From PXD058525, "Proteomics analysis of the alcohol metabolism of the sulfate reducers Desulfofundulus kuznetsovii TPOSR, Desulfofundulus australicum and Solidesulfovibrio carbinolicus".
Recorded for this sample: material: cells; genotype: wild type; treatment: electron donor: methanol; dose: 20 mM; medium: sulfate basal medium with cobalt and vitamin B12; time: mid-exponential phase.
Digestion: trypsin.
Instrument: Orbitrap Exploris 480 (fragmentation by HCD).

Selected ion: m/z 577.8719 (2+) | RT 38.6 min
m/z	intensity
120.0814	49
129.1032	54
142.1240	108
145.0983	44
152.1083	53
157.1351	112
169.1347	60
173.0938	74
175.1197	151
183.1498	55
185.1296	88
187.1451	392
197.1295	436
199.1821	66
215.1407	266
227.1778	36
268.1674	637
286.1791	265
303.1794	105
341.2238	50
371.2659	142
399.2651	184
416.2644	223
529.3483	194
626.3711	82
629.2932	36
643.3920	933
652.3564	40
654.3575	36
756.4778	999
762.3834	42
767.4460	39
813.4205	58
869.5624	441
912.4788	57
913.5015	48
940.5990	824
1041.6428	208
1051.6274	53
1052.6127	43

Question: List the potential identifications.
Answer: LTALINLLQR [almost certain, 99%]

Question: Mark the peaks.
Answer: int(TA-CO) at 145.0983 | int(AL-CO) at 157.1351 | int(TA) at 173.0938 | y1 at 175.1197 | int(AL) at 185.1296 | a2 at 187.1451 | b2-H2O at 197.1295 | int(LI-CO) at 199.1821 | b2 at 215.1407 | int(LI) at 227.1778 | b3-H2O at 268.1674 | b3 at 286.1791 | y2 at 303.1794 | a4 at 371.2659 | b4 at 399.2651 | y3 at 416.2644 | y4 at 529.3483 | y5-NH3 at 626.3711 | y5 at 643.3920 | y6 at 756.4778 | y7 at 869.5624 | y8 at 940.5990 | y9 at 1041.6428

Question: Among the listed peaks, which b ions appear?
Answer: b2, b3 and b4.

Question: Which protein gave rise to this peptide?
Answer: Acetolactate synthase small subunit (C3Y92_10475, A0A4P6HQU6, Solidesulfovibrio carbinolicus), residues 131 to 140.

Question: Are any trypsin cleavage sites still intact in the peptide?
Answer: None were missed.

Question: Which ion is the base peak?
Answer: The peak at m/z 756.4778 is the ion y6, which here means the last 6 residues (INLLQR), charge 1+.